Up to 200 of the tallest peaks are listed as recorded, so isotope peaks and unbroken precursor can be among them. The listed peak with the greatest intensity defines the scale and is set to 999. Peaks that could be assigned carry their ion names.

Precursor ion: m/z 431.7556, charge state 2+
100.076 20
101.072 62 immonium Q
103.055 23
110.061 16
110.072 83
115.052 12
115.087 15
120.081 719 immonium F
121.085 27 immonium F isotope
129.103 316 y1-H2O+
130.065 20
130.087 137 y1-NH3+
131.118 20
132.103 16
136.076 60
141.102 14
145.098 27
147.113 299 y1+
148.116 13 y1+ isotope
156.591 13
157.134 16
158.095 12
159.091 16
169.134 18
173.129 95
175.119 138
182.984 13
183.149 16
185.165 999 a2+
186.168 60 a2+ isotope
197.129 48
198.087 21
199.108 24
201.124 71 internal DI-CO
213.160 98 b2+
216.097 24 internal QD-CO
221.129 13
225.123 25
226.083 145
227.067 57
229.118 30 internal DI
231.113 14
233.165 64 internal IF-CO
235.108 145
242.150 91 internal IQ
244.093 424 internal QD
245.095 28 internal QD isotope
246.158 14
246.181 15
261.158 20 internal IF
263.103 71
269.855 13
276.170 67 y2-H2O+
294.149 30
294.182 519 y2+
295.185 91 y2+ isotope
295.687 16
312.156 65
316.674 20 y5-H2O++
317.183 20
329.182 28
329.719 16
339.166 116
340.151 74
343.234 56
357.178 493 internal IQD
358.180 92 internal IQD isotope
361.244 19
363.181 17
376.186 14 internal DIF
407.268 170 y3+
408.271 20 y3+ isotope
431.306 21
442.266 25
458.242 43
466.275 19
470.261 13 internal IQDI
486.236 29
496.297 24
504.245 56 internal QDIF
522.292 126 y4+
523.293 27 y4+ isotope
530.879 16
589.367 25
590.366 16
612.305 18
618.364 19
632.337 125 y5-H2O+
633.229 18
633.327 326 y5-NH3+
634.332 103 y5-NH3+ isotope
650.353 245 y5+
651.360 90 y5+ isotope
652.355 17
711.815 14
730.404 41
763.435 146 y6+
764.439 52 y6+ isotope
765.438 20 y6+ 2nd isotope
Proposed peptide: VIQDIFK [confident, 99%]
Mods: none | Elemental formula: C41H67N9O11 | Theoretical neutral mass: 861.4960 Da | Precursor error: +0.7 ppm | Matched intensity: 75% | Bond coverage: 6 of 6 | Source protein: UDP-glucose 6-dehydrogenase (NCU08228, Q7S3L5) | Residues whose order the peaks leave open: none

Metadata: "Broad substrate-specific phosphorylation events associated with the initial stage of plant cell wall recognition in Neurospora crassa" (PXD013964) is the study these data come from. Sample organism: Neurospora crassa. Sample conditions: strain: FGSC 2489; genotype: wild type; medium: Vogel's salts, pre-grown on 2% sucrose; treatment: D-xylose; dose: 2 mM; time: 2 minute. Proteins were digested with trypsin. Source instrument: Q Exactive.